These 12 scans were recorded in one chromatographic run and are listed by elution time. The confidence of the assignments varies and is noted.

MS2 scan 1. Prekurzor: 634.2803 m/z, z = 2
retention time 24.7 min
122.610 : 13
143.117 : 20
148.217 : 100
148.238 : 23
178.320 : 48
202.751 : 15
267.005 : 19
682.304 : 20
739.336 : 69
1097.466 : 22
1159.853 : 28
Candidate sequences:
  AVDNEGTTW(diox)SR (very low, 35%)
  other (moderate, 65%)
Observed mass: 1266.546 Da
Annotation:
682.304: y5
739.336: y6
1097.466: y9
143.117: a2

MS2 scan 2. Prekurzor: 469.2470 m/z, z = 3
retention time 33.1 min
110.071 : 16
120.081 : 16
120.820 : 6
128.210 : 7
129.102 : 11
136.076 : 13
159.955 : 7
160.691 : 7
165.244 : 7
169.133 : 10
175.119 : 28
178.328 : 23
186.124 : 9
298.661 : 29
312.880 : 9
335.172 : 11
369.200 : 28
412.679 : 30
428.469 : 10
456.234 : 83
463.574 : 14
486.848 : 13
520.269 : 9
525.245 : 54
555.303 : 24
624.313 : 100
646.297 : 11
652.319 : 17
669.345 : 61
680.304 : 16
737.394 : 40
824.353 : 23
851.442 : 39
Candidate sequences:
  GRVD(-h2o)DVINVSGHR (low, 45%)
  GRVDD(-h2o)VINVSGHR (low, 45%)
  other (very low, 10%)
Observed mass: 1404.719 Da
Annotation, assuming the first:
175.119: y1
369.200: y3
456.234: y4
555.303: y5
669.345: y6
335.172: y6++
525.245: b5
624.313: b6
737.394: b7
851.442: b8
652.319: y6-NH3
463.574: precursor-NH3+++
110.071: immonium H

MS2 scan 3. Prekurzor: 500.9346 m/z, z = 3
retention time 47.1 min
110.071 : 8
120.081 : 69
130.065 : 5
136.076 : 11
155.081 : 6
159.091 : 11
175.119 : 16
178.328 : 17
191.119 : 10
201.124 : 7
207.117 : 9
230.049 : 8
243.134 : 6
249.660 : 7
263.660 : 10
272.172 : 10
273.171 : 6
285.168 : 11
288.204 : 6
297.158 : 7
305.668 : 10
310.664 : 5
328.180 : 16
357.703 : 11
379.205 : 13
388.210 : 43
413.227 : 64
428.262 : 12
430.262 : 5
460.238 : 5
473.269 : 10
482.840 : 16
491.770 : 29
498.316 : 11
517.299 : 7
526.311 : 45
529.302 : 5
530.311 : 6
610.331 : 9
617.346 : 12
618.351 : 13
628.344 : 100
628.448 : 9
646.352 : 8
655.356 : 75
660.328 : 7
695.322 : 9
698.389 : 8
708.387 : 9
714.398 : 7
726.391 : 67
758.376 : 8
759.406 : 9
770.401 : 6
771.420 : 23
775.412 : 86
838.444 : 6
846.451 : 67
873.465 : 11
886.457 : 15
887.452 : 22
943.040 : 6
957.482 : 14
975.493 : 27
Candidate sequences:
  RQQLEAFET(-h2o)QLR (low, 60%)
  RQQLEAFE(-h2o)TQLR (very low, 25%)
Observed mass: 1499.782 Da
Annotation, assuming the first:
175.119: y1
288.204: y2
628.344: y5
775.412: y6
388.210: y6++
846.451: y7
975.493: y8
285.168: b2
413.227: b3
207.117: b3++
526.311: b4
263.660: b4++
655.356: b5
328.180: b5++
726.391: b6
873.465: b7
610.331: y5-H2O
305.668: y5-H2O++
379.205: y6-H2O++
957.482: y8-H2O
708.387: b6-H2O
498.316: a4
243.134: int(LE)
120.081: immonium F

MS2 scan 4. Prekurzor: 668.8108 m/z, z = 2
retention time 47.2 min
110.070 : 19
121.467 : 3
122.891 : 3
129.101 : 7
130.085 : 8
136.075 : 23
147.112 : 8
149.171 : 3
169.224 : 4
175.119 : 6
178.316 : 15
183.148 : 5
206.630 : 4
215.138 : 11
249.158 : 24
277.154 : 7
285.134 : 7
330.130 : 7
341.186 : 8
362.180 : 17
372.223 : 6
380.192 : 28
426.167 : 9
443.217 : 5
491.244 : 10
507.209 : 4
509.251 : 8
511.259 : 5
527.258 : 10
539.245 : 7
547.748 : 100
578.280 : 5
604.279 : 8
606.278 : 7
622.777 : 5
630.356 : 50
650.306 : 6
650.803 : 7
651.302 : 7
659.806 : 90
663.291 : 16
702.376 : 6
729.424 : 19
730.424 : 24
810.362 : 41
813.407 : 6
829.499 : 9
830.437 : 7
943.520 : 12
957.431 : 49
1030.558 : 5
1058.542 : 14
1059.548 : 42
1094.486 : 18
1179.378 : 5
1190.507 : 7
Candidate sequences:
  EIHFFGDNTQ(deam)K (moderate, 65%)
  EIHFFGDN(deam)TQK (very low, 30%)
Observed mass: 1335.607 Da
Annotation, assuming the first:
147.112: y1
491.244: y4
606.278: y5
663.291: y6
810.362: y7
957.431: y8
1094.486: y9
547.748: y9++
380.192: b3
527.258: b4
1190.507: b10
129.101: y1-H2O
130.085: y1-NH3
362.180: b3-H2O
509.251: b4-H2O
215.138: a2
659.806: precursor-H2O++
285.134: int(HF)
110.070: immonium H

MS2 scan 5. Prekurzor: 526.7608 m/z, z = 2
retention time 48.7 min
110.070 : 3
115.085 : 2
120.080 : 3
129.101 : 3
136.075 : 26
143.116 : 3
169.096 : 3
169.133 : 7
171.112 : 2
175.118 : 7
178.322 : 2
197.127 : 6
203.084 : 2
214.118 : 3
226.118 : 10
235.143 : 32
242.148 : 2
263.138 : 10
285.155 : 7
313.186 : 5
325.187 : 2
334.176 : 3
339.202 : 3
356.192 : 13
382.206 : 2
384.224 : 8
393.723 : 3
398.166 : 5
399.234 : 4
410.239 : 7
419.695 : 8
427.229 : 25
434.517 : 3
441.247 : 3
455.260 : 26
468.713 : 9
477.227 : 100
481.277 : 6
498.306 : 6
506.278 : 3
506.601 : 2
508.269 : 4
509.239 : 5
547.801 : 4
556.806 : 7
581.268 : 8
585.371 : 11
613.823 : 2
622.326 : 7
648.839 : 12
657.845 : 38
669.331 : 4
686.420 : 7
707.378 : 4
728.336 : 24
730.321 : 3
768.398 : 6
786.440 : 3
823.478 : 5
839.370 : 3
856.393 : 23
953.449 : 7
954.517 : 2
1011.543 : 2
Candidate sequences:
  VPQFSW(diox)TR (high, 85%)
  other (very low, 15%)
Modified residues: dioxidation on W6
Explained intensity: 36%
Bonds covered: 5 of 7
Observed mass: 1051.507 Da
Annotation:
175.118: y1
581.268: y4
728.336: y5
856.393: y6
953.449: y7
477.227: y7++
197.127: b2
325.187: b3
839.370: y6-NH3
419.695: y6-H2O++
468.713: y7-NH3++
169.133: a2
120.080: immonium F

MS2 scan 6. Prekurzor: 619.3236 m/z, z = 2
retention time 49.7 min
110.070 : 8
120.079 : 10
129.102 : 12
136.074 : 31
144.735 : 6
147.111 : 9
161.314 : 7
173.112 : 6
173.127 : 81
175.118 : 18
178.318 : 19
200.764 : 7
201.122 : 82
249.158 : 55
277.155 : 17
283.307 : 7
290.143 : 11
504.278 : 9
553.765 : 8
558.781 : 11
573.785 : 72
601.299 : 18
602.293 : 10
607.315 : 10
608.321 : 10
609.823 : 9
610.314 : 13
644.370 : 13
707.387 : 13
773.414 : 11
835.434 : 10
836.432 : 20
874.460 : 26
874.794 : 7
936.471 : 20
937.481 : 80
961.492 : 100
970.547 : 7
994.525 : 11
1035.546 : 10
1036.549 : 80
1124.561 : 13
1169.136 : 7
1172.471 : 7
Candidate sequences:
  LYSTEQLIDR (very high, 99%)
Modified residues: none
Explained intensity: 32%
Bonds covered: 8 of 9
Observed mass: 1236.633 Da
Annotation:
175.118: y1
290.143: y2
644.370: y5
773.414: y6
874.460: y7
961.492: y8
1124.561: y9
277.155: b2
835.434: b7
249.158: a2
610.314: precursor-H2O++
136.074: immonium Y

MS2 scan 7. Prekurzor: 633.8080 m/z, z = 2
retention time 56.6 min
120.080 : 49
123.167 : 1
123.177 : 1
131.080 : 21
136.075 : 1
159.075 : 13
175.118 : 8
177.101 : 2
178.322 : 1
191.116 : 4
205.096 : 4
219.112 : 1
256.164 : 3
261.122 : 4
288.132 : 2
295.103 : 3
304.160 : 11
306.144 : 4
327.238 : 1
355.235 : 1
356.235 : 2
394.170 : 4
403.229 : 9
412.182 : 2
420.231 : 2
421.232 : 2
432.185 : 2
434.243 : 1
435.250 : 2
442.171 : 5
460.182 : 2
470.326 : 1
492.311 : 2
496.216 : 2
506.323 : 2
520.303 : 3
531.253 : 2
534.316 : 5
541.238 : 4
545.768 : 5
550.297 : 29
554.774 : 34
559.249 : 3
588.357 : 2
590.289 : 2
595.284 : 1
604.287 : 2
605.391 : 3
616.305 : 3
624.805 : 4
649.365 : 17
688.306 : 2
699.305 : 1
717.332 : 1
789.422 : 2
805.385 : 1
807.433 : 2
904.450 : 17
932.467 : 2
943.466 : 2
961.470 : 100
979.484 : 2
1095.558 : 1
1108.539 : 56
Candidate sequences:
  SAFGD(-h2o)GTVFVER (high, 90%)
Modified residues: dehydration on D5
Explained intensity: 85%
Bonds covered: 10 of 11
Observed mass: 1265.601 Da
Annotation:
175.118: y1
304.160: y2
403.229: y3
550.297: y4
649.365: y5
807.433: y7
904.450: y8
961.470: y9
1108.539: y10
554.774: y10++
590.289: y11++
159.075: b2
306.144: b3
460.182: b5
789.422: y7-H2O
943.466: y9-H2O
545.768: y10-H2O++
288.132: b3-H2O
442.171: b5-H2O
699.305: b8-H2O
131.080: a2
432.185: a5
624.805: precursor-H2O++
177.101: int(FG-CO)
191.116: int(AF-CO)
205.096: int(FG)
219.112: int(AF)
120.080: immonium F

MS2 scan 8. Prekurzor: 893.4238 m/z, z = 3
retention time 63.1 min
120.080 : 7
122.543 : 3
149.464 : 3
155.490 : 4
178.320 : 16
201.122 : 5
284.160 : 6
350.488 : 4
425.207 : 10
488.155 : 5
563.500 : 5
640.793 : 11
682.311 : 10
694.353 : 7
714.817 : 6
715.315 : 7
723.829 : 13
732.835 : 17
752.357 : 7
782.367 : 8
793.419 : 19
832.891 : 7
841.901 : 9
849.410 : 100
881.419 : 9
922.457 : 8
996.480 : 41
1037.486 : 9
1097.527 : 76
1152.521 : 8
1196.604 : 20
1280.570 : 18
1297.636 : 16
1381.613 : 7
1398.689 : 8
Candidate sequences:
  SRTFTTVEDN(deam)QTTVTFPVYEGER (high, 95%)
  SRTFTTVEDNQ(deam)TTVTFPVYEGER (very low, 5%)
Modified residues: deamidation on N10
Explained intensity: 84%
Bonds covered: 12 of 22
Observed mass: 2677.250 Da
Annotation, assuming the first:
752.357: y6
849.410: y7
425.207: y7++
996.480: y8
1097.527: y9
1196.604: y10
1297.636: y11
1398.689: y12
694.353: b6
793.419: b7
922.457: b8
1037.486: b9
1152.521: b10
1280.570: b11
640.793: b11++
1381.613: b12
841.901: b15++
682.311: b12-H2O++
732.835: b13-H2O++
782.367: b14-H2O++
832.891: b15-H2O++
201.122: int(TV)
120.080: immonium F

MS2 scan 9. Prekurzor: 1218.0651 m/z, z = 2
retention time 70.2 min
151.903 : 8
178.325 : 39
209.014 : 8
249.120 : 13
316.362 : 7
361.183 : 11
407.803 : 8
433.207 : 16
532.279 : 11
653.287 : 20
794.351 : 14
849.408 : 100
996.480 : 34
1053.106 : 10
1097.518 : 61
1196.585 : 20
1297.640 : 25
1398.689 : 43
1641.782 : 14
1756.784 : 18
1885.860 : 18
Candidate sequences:
  TFTTVEDN(deam)QTTVTFPVYEGER (low, 55%)
  TFTTVEDNQ(deam)TTVTFPVYEGER (low, 45%)
Observed mass: 2434.116 Da
Annotation, assuming the first:
361.183: y3
653.287: y5
849.408: y7
996.480: y8
1097.518: y9
1196.585: y10
1297.640: y11
1398.689: y12
1641.782: y14
1756.784: y15
1885.860: y16
249.120: b2
794.351: b7
433.207: b4-H2O
532.279: b5-H2O

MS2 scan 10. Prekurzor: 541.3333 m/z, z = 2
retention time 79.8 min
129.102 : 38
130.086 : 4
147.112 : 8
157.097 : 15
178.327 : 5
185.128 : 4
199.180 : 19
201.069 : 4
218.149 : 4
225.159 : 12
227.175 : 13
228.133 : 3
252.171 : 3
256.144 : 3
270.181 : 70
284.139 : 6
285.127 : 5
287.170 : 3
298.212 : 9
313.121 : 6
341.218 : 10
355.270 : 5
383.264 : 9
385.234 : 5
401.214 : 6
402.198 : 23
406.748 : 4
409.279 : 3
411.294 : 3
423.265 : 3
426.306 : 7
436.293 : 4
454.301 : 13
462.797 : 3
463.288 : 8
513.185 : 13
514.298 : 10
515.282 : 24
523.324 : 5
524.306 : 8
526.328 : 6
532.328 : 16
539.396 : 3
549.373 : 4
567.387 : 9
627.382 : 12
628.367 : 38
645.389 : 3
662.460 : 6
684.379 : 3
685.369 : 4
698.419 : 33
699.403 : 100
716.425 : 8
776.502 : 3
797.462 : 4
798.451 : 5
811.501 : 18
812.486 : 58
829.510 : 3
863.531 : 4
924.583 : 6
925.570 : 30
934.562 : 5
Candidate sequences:
  GVLLALLN(-nh3)SAK (moderate, 75%)
  other (very low, 25%)
Observed mass: 1080.652 Da
Annotation:
147.112: y1
218.149: y2
402.198: y4
515.282: y5
628.367: y6
699.403: y7
812.486: y8
406.748: y8++
925.570: y9
463.288: y9++
157.097: b2
270.181: b3
383.264: b4
454.301: b5
567.387: b6
130.086: y1-NH3
287.170: y3-H2O
252.171: b3-H2O
436.293: b5-H2O
549.373: b6-H2O
662.460: b7-H2O
129.102: a2
355.270: a4
426.306: a5
532.328: precursor-H2O++
185.128: int(LA)
199.180: int(LL-CO)
227.175: int(LL)
298.212: int(LLA)
411.294: int(LLAL)

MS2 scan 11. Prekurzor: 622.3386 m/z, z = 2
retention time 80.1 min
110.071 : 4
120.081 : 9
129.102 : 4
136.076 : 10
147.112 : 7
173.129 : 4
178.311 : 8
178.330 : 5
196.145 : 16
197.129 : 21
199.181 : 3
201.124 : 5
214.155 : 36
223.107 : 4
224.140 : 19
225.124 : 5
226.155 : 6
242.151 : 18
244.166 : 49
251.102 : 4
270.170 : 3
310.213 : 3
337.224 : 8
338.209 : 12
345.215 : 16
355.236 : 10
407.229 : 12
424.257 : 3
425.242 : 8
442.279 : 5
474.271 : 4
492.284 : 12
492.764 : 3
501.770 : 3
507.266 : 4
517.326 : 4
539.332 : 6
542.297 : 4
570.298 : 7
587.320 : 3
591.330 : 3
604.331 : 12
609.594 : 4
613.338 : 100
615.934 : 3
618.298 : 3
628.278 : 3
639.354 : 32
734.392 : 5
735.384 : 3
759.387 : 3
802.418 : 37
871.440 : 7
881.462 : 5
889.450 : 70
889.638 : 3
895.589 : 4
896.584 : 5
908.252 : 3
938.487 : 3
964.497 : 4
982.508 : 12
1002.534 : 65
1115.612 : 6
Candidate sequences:
  QLLSYFFTPK (very high, 99%)
Modified residues: none
Explained intensity: 79%
Bonds covered: 9 of 9
Observed mass: 1242.663 Da
Annotation:
147.112: y1
244.166: y2
345.215: y3
492.284: y4
639.354: y5
802.418: y6
889.450: y7
1002.534: y8
501.770: y8++
1115.612: y9
242.151: b2
355.236: b3
129.102: y1-H2O
226.155: y2-H2O
474.271: y4-H2O
871.440: y7-H2O
492.764: y8-H2O++
224.140: b2-H2O
225.124: b2-NH3
337.224: b3-H2O
338.209: b3-NH3
424.257: b4-H2O
425.242: b4-NH3
587.320: b5-H2O
734.392: b6-H2O
881.462: b7-H2O
982.508: b8-H2O
214.155: a2
613.338: precursor-H2O++
173.129: int(LS-CO)
201.124: int(LS)
223.107: int(SY-CO)
251.102: int(SY)
120.081: immonium F
136.076: immonium Y

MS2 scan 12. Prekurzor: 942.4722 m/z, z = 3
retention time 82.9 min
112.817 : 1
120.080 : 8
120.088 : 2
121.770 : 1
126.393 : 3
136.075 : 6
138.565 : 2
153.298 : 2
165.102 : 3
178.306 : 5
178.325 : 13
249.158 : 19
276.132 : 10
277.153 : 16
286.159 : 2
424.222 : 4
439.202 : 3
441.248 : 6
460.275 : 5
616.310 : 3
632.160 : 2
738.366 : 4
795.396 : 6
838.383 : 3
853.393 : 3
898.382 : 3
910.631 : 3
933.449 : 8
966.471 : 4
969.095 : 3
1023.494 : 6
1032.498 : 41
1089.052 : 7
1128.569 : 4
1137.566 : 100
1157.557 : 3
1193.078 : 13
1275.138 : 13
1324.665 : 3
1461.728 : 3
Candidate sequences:
  IYFQPLPYQVDHSTGIIDYDALEK (high, 90%)
Modified residues: none
Explained intensity: 78%
Bonds covered: 11 of 23
Observed mass: 2824.395 Da
Annotation:
460.275: y4
738.366: y6
853.393: y7
966.471: y8
1324.665: y12
1461.728: y13
1032.498: y18++
1089.052: y19++
1137.566: y20++
1275.138: y22++
277.153: b2
424.222: b3
1023.494: y18-H2O++
1128.569: y20-H2O++
1193.078: y21-NH3++
249.158: a2
276.132: int(FQ)
120.080: immonium F
136.075: immonium Y

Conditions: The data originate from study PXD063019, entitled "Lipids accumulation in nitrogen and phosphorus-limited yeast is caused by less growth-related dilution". Species in the dataset: Yarrowia lipolytica and Rhodotorula toruloides. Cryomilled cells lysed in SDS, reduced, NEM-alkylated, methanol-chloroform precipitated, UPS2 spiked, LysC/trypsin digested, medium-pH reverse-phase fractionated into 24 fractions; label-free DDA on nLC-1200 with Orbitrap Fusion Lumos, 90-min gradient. Experimental condition: strain: IFO0880; material: cells; method: label-free data-dependent acquisition, Orbitrap Fusion Lumos. The proteins were cleaved with trypsin. These are HCD spectra.